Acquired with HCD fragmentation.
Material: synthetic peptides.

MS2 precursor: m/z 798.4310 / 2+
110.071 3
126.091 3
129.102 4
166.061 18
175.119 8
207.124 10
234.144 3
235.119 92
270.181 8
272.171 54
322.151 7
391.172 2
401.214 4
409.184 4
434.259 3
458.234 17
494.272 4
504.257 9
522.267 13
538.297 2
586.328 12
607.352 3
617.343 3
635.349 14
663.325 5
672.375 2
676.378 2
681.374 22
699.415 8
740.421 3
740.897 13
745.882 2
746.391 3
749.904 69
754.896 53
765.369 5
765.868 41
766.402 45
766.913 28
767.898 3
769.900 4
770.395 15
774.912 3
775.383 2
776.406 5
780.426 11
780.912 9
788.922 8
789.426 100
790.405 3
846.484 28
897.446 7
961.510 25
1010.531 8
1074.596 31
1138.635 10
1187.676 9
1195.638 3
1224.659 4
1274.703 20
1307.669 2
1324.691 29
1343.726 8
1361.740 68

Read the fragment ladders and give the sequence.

The precursor has m/z 798.4310 and charge 2+, which gives a neutral mass of 1594.847 Da.

y series, read from the C-terminus, starting from water plus a proton (19.018):
y1 175.119: +156.101 = R
y2 272.171: +97.052 = P
y3 401.214: +129.043 = E
y4 458.234: +57.020 = G
y5 586.328: +128.094 = K
y6 699.415: +113.087 = L/I
y7 846.484: +147.069 = F
y8 961.510: +115.026 = D
y9 1074.596: +113.086 = L/I
y10 1187.676: +113.080 = L/I
y11 1274.703: +87.027 = S
y12 1361.740: +87.037 = S
Between the last y ion and the whole peptide (MH+): 234.11 = a mass that would fit A + Y, or F + S, or H + P

b series (read from the N-terminus; start 1.007, a proton):
b2 235.119: +234.112 = a mass that would fit A + Y, or F + S, or H + P
b3 322.151: +87.032 = S
b4 409.184: +87.033 = S
b5 522.267: +113.083 = L/I
b6 635.349: +113.082 = L/I
b8 897.446: +262.097 = a mass that would fit D + F, or M + M
b9 1010.531: +113.085 = L/I
b10 1138.635: +128.104 = K
b11 1195.638: +57.003 = G
b12 1324.691: +129.053 = E
From the last b ion up to MH+ less water: 253.15 = a mass that would fit P + R

From these steps alone: <234.112>SSLLDFLKGEPR. L is written for L/I.

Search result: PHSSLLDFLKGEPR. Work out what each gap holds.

234.112 Da is PH, whose residues add up to 234.112.
The peptide's calculated mass is 1594.847 Da.

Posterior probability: 99%
Ion assignments: H immonium 110.071, y1 175.119, a2 207.124, b2 235.119, y2 272.171, b3 322.151, b4-18 391.172, y3 401.214, b4 409.184, y4 458.234, a5 494.272, b5-18 504.257, b5 522.267, y5 586.328, a6 607.352, b6-18 617.343, b6 635.349, y12-18(2+) 672.375, y12(2+) 681.374, y6 699.415, y13-18(2+) 740.897, y13(2+) 749.904, parent-18(2+) 789.426, y7 846.484, b8 897.446, y8 961.510, b9 1010.531, y9 1074.596, b10 1138.635, y10 1187.676, b11 1195.638, y11 1274.703, b12-17 1307.669, b12 1324.691, y12-18 1343.726, y12 1361.740